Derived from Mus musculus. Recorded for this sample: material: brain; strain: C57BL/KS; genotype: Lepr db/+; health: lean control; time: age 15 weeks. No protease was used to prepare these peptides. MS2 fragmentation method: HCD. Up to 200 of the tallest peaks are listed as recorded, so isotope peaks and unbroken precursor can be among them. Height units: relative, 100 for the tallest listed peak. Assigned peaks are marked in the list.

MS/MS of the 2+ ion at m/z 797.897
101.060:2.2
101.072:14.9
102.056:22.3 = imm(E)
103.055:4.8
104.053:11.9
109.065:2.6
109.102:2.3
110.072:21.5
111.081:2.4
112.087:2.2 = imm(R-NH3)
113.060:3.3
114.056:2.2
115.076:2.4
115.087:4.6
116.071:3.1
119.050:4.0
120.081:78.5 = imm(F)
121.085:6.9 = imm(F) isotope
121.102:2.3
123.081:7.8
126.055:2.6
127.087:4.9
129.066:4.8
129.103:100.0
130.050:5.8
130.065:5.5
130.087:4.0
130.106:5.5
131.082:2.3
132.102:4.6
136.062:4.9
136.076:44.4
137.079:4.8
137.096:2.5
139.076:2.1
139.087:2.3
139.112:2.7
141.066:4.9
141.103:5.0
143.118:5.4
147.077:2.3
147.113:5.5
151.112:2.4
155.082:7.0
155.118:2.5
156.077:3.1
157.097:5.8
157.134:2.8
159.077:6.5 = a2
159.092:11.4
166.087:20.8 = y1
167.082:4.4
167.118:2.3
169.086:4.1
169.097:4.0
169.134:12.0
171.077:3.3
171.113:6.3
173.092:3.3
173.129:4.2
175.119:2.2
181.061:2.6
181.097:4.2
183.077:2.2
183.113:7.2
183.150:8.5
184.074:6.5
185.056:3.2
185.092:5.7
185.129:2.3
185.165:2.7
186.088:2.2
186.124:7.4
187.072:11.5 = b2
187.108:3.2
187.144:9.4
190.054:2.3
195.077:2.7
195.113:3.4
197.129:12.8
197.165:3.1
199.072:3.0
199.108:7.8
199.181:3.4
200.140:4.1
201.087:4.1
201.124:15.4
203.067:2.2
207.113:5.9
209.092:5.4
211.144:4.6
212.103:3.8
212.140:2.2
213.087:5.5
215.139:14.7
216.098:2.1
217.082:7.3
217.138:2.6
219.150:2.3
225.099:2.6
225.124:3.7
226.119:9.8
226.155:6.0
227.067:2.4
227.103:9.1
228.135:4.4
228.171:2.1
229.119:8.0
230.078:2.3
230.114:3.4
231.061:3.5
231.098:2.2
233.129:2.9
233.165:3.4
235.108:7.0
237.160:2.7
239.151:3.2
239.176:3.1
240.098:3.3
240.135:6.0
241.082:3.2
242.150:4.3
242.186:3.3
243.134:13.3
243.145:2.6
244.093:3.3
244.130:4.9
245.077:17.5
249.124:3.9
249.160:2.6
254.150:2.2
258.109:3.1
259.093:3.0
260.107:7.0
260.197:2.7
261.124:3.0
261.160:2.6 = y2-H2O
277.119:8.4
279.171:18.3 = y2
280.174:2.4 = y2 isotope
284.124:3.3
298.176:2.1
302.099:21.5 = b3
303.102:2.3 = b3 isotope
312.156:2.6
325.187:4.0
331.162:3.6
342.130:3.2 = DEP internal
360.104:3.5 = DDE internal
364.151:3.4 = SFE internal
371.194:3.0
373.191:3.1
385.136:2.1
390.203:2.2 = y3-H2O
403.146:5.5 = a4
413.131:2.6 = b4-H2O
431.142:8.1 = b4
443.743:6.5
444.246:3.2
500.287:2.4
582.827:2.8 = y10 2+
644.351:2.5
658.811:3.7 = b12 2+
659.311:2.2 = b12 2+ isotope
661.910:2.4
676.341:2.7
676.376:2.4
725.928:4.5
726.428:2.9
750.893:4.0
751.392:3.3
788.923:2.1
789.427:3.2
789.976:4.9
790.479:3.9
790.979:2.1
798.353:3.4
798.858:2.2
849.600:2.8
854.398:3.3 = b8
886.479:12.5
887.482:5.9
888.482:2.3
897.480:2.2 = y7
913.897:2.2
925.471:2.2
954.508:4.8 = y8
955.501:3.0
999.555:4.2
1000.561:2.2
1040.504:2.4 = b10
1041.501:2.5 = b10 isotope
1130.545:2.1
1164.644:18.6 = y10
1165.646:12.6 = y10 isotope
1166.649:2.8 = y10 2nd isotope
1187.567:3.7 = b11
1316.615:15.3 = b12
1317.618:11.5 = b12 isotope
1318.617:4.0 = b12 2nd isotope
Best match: ADDEPLGRVSFELF - confident, 99%
Modified residues: none
Elemental formula: C72H107N17O24
Calculated monoisotopic mass: 1593.7675 Da
Matched intensity: 26%
Protein match: Peptidyl-prolyl cis-trans isomerase A (Ppia, P17742)
Precursor neutral mass: 1593.779 Da